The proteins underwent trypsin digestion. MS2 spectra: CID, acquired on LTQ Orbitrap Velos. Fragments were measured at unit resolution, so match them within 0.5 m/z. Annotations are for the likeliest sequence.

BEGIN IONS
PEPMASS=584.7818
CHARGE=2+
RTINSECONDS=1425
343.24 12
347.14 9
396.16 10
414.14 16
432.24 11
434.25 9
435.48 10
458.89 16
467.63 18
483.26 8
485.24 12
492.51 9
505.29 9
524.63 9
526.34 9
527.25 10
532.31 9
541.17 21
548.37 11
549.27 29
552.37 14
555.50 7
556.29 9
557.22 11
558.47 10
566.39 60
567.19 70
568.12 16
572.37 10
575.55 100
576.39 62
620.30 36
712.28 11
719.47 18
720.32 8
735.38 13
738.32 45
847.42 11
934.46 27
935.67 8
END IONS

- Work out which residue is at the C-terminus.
  The residue is arginine (R).

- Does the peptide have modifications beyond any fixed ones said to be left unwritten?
  No, there is none to report.

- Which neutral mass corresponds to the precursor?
  1167.549 Da, the result of (m/z minus 1.00728) times 2.

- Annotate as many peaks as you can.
  y3	347.14
b4-H2O	432.24
y4	434.25
y5	505.29
b5-NH3 or y10-H2O(2+)	532.31
b5	549.27
precursor-H2O(2+)	575.55
y6	620.30
y7	719.47
y7+i	720.32
b7	735.38
y8	847.42
y9	934.46

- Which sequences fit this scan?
  SFSQVDASTAR, 0.99

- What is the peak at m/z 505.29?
  m/z 505.29 is labelled y5, which refers to the last 5 residues (ASTAR), charge 1+.

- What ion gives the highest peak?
  Peak m/z 575.55 -> precursor-H2O(2+): the whole peptide after loss of water.

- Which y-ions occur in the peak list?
  y3, y4, y5, y6, y7, y8 and y9.

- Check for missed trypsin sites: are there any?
  No missed cleavages.